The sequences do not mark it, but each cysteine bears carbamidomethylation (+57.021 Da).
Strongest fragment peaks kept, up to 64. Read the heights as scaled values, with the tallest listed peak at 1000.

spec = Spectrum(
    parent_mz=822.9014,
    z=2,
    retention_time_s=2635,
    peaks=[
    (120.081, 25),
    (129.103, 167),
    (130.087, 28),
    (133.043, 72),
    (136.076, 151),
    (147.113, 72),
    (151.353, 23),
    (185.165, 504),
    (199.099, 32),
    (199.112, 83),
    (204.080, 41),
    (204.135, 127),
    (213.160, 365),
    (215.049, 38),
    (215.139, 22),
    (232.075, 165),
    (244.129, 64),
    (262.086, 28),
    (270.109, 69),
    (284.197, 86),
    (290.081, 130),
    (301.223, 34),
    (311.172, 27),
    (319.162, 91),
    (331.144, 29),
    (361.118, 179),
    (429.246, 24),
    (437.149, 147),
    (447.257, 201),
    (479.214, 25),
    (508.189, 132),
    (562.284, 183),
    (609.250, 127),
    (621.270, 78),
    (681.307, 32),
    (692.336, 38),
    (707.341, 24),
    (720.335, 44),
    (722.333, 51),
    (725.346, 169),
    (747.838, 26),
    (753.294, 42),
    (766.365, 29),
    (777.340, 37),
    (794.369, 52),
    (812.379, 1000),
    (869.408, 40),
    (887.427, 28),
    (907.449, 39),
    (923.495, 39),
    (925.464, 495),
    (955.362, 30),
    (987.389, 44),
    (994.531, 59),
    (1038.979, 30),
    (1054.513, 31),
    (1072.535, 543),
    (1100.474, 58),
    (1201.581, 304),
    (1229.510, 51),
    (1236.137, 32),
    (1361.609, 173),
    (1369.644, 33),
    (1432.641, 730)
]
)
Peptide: IVACEFISYDKDGK
Probability: 99%
Molecular formula: C73H113N17O24S | Monoisotopic mass: 1643.7865 Da | Intensity explained: 85% | Backbone bonds with an ion: 13 of 13 | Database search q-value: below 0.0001 | From protein: FMN-binding protein (FUT82_07585, A0A0B7GYC1) | Neutral mass: 1643.788 Da | Order not shown by the fragments: none
Marked peaks:
ion	m/z
y1	147.113
y2	204.135
y3	319.162
y4	447.257
y5	562.284
y6	725.346
y7	812.379
y8	925.464
y9	1072.535
y10	1201.581
y11	1361.609
y11 2+	681.307
y12	1432.641
y13 2+	766.365
b2	213.160
b3	284.197
b6	720.335
y1-H2O	129.103
y1-NH3	130.087
y4-H2O	429.246
y6-H2O	707.341
y7-H2O	794.369
y8-H2O	907.449
y9-H2O	1054.513
a2	185.165
internal AC-CO	204.080
internal AC	232.075
internal DK	244.129
internal CE-CO	262.086
internal CE	290.081
internal VAC	331.144
internal ACE	361.118
internal CEF	437.149
internal ISYD	479.214
internal ACEF	508.189
immonium F	120.081
immonium C(cam)	133.043
immonium Y	136.076

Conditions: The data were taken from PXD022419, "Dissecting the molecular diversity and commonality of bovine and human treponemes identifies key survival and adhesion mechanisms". Sample conditions: organism: Treponema phagedenis; material: cell pellet. The proteins had been digested by trypsin. The experiment used Q Exactive as its mass spectrometer.